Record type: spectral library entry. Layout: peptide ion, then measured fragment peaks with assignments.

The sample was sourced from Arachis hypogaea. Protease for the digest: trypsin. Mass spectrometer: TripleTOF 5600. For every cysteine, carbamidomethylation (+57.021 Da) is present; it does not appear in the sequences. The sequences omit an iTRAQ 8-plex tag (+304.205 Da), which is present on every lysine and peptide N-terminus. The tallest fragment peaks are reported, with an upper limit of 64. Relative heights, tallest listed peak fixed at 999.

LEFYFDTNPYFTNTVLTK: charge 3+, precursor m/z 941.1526
1577.75 [144] "b10-NH3", 1335.66 [456], 1335.62 [215], 1335.59 [176], 1334.73 [128]
1334.69 [608], 1334.64 [726] "b8", 1317.64 [152] "b8-NH3", 1220.63 [198], 1220.61 [113] "b7"
1220.57 [114], 1202.59 [164] "y17++", 1176.59 [110], 1119.62 [126], 1119.58 [459] "b6"
1119.55 [629], 1119.51 [150], 1080.65 [244] "y7", 1005.55 [107], 1004.53 [375] "b5"
1004.50 [168], 979.62 [245] "y6", 979.58 [106], 865.56 [223] "y5", 857.49 [262]
857.46 [961] "b4", 829.50 [107], 829.47 [191] "a4", 764.51 [464] "y4", 694.43 [354]
694.40 [999] "b3", 666.41 [137] "a3", 665.46 [475] "y3", 665.44 [819], 552.37 [967] "y2"
552.34 [143], 547.34 [867] "b2", 509.24 [127] "int(PYFT)", 451.32 [733] "y1", 418.32 [106]
418.29 [806] "b1", 390.30 [204] "a1", 380.20 [118], 317.15 [156] "int(TNT)", 313.12 [130]
305.22 [173], 305.20 [119], 299.14 [172] "int(TNT-H2O)", 283.15 [123], 263.11 [118] "int(FD)"
261.12 [309] "int(PY)", 249.13 [153] "int(FT)", 233.13 [872] "int(PY-CO)", 221.19 [112], 219.19 [493]
216.10 [282] "int(TN)", 203.18 [138], 201.18 [572], 198.09 [126] "int(TN-H2O)", 147.11 [149]
145.11 [263], 145.10 [108], 143.10 [153], 136.08 [419] "imm. Y"
Match confidence: very high

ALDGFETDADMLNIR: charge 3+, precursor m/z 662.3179
1209.66 [119], 1159.56 [142] "y10-H2O", 1049.50 [134], 947.47 [173] "y8", 937.51 [233] "b6"
879.57 [151], 847.48 [204], 833.40 [133], 832.46 [190], 832.42 [210] "y7"
809.43 [173], 808.45 [172] "b5", 781.45 [210], 780.45 [192] "a5", 762.44 [134]
761.42 [115], 761.40 [326] "y6", 761.27 [137], 660.35 [171], 647.35 [164]
646.38 [211] "y5", 646.35 [134], 646.34 [271], 604.35 [364] "b3", 564.30 [118]
515.33 [446] "y4", 508.34 [138], 489.34 [133] "b2", 489.32 [216], 487.31 [180]
461.32 [152], 452.30 [191], 451.33 [172], 451.31 [246], 447.25 [171]
418.28 [211], 404.27 [164], 402.24 [234] "y3", 397.18 [119], 386.19 [139]
376.27 [115], 376.24 [999] "b1", 360.17 [237], 359.17 [133] "int(MLN)", 344.16 [119]
323.22 [143], 305.21 [249] "whole tag", 304.22 [133], 302.10 [118] "int(DAD)", 259.09 [806]
255.08 [190], 221.20 [172], 219.19 [331], 217.08 [269], 201.19 [210]
201.17 [347], 177.11 [209], 175.11 [229] "y1", 163.10 [172], 159.09 [191]
158.09 [211] "y1-NH3", 145.10 [254], 138.04 [191], 136.08 [269]
Match confidence: very high

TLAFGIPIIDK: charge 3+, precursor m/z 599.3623
908.58 [129], 907.59 [96], 907.55 [376] "b6", 907.51 [196], 889.58 [656] "y5"
889.55 [257] "b6-H2O", 889.54 [161], 880.55 [96], 879.57 [118] "a6", 794.49 [259]
794.47 [637] "b5", 794.45 [999], 793.45 [106], 792.50 [267] "y4", 759.47 [112]
737.47 [129], 737.44 [323] "b4", 737.41 [162], 733.35 [87], 679.45 [229]
679.42 [719] "y3", 603.35 [91], 590.38 [628] "b3", 590.36 [639], 589.38 [129]
581.35 [131], 566.35 [450] "y2", 566.33 [192], 565.36 [95], 562.38 [148] "a3"
546.35 [85], 519.36 [493] "b2", 519.33 [139], 508.33 [88], 501.33 [214] "b2-H2O"
491.29 [96], 489.33 [80], 473.32 [90], 461.24 [89], 454.28 [85]
451.32 [762] "y1", 450.31 [92], 418.30 [98], 406.27 [107] "b1", 406.25 [129]
388.24 [268] "y4-NH3++", 362.24 [96], 348.16 [117], 330.15 [106], 323.22 [235]
305.21 [172] "whole tag", 304.23 [84], 221.20 [106], 219.19 [311], 211.15 [174]
211.14 [293] "int(IP)", 203.18 [109], 201.18 [344], 201.12 [128], 183.15 [753] "int(IP-CO)"
163.11 [106], 145.10 [129], 143.10 [118], 136.07 [107]
Match confidence: very high

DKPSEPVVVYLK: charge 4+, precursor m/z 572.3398
1560.91 [90], 1460.87 [237] "b8", 1460.82 [319], 1361.76 [436] "b7", 1359.76 [150]
1333.78 [217], 1262.68 [188] "b6", 1165.64 [361] "b5", 1141.61 [68], 1089.60 [105]
1035.63 [84], 1007.63 [64] "y6-NH3", 907.49 [59], 861.47 [59], 852.53 [152] "b2"
841.48 [112], 826.56 [75] "y4", 818.46 [60], 780.44 [128] "b9++", 746.41 [85]
727.48 [95] "y3", 727.44 [213], 716.93 [96], 681.41 [211] "b7++", 673.42 [62]
660.40 [68] "y9-H2O++", 652.39 [59], 640.36 [66], 634.35 [151], 631.87 [104] "b6++"
631.37 [59], 612.34 [68], 583.35 [181] "b5++", 582.83 [66], 569.33 [128]
564.41 [281] "y2", 560.30 [64], 550.38 [59], 548.34 [116], 533.31 [71]
520.32 [87], 507.26 [71], 477.31 [66], 451.34 [181], 451.31 [999] "y1"
420.24 [105] "b1", 419.25 [85], 388.26 [93], 377.26 [70], 323.22 [155]
305.22 [107], 305.21 [135], 235.14 [114], 221.19 [104], 219.19 [218]
203.18 [183], 201.19 [238], 201.18 [352], 163.11 [114], 163.10 [113]
145.10 [209], 143.11 [199], 136.07 [542] "imm. Y", 110.07 [199]
Match confidence: very high

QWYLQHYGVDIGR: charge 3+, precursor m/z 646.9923
1044.55 [110], 1044.53 [131] "y9", 1027.47 [80] "y9-NH3", 1026.51 [67] "y9-H2O", 1023.56 [185] "b5"
1023.53 [68], 916.49 [111], 916.47 [163] "y8", 895.49 [149] "b4", 846.48 [87]
782.44 [105], 782.41 [378] "b3", 780.43 [110], 779.39 [596] "y7", 754.42 [206] "a3"
619.35 [336] "b2", 619.33 [196], 618.35 [67], 616.37 [95], 616.34 [461] "y6"
591.36 [105] "a2", 533.33 [78], 533.31 [68], 520.28 [69], 502.30 [73]
460.24 [73] "y4", 451.32 [162], 435.19 [122] "int(YGVD)", 433.27 [999] "b1", 405.29 [68] "a1"
401.17 [78], 345.23 [634] "y3", 345.21 [180], 328.20 [90] "y3-NH3", 323.22 [84]
313.19 [80], 305.21 [131] "whole tag", 301.13 [73] "int(HY)", 273.13 [120] "int(HY-CO)", 249.10 [111]
232.14 [79] "y2", 221.10 [152], 220.12 [73], 219.19 [162], 215.11 [131] "y2-NH3"
203.18 [101], 201.18 [310], 180.12 [73], 175.12 [303] "y1", 172.11 [105]
163.11 [101], 161.11 [73], 160.09 [89], 159.10 [179], 159.09 [189]
158.09 [158] "y1-NH3", 147.11 [100], 145.11 [84], 145.10 [82], 143.11 [73]
138.04 [89], 136.08 [457] "imm. Y", 130.07 [84], 110.07 [501] "imm. H"
Match confidence: very high

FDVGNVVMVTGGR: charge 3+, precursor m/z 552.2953
1025.53 [170], 936.50 [253] "b6", 936.48 [131], 922.54 [125], 837.42 [681] "b5"
808.43 [131], 756.40 [174], 723.41 [252] "b4", 719.40 [258] "y7", 711.46 [144]
691.40 [158], 666.38 [174] "b3", 620.32 [746] "y6", 604.36 [132], 602.35 [125]
567.33 [364], 567.29 [455] "b2", 560.30 [125], 538.34 [154], 533.32 [279]
532.34 [296], 517.32 [122], 508.33 [139], 504.35 [126], 490.26 [137]
489.30 [126], 489.27 [148] "y5", 475.31 [275], 464.20 [158], 452.30 [170]
452.27 [273] "b1", 451.33 [149], 451.31 [382], 434.25 [125], 419.26 [318]
419.24 [380], 418.29 [394], 404.28 [211], 390.20 [144] "y4", 389.26 [159]
376.25 [146], 362.24 [148], 357.17 [131], 330.19 [147], 323.22 [296]
312.16 [131], 305.21 [317] "whole tag", 304.23 [131], 219.20 [447], 203.19 [211]
203.12 [296], 201.18 [999], 175.12 [659] "y1", 173.13 [253], 163.11 [253]
159.10 [276], 158.09 [295] "y1-NH3", 155.12 [217], 147.11 [296], 145.10 [274]
143.10 [403], 141.10 [339], 136.07 [529], 110.07 [382]
Match confidence: very high